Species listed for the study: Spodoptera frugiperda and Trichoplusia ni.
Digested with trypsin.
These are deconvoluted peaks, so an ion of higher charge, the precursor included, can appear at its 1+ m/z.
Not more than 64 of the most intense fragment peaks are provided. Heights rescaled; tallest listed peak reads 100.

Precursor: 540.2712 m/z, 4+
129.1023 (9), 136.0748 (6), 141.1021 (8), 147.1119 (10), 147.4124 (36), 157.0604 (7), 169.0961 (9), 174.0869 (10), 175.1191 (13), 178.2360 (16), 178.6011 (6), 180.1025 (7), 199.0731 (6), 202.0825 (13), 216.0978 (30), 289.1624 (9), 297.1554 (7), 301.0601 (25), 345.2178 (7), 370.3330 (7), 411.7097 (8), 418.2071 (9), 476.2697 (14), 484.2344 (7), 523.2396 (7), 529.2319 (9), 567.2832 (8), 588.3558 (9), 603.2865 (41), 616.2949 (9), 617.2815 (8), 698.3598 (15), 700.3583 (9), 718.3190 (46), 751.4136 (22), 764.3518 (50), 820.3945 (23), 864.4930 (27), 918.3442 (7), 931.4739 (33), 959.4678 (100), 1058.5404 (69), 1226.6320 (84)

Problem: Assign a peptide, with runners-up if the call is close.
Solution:
  TPRPN(deam)ASPHVPAITDGQENR 90%

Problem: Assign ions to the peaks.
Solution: 141.1021 -> internal-PA-CO; 169.0961 -> internal-PA; 175.1191 -> y1; 289.1624 -> y2; 411.7097 -> b8^2+; 418.2071 -> y3; 603.2865 -> y5; 718.3190 -> y6; 931.4739 -> a9; 959.4678 -> b9; 1058.5404 -> b10; 1226.6320 -> b12